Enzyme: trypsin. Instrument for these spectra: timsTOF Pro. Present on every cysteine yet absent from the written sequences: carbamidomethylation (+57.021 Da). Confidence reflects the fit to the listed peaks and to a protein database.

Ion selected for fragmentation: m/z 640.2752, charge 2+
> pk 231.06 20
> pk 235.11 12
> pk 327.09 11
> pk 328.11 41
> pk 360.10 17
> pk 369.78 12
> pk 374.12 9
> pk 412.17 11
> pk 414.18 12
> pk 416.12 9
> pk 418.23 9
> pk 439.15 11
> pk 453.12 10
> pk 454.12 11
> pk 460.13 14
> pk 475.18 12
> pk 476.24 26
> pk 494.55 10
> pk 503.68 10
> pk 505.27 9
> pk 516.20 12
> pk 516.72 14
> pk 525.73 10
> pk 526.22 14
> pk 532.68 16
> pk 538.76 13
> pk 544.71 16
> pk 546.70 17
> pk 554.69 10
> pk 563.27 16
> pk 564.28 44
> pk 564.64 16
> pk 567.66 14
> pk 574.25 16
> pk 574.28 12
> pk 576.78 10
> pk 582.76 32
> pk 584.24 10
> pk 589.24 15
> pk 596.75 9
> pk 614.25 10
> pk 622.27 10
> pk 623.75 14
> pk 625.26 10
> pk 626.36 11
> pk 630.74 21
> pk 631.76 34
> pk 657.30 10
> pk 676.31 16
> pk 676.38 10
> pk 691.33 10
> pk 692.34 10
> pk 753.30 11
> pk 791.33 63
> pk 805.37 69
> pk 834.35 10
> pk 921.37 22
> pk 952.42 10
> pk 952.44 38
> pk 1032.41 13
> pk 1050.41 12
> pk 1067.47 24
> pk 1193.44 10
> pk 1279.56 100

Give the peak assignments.
b3 (328.11), b4 (475.18), y5 (476.24), y10-NH3(2+) (525.73), y6 (563.27), y11-NH3(2+) (574.25), y11(2+) (582.76), prec-NH3(2+) (631.76), y7 (691.33), y8 (805.37), y9 (952.44), b10 (1032.41), y10 (1067.47)

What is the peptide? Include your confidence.
DPDFNQSNGGTK, 99%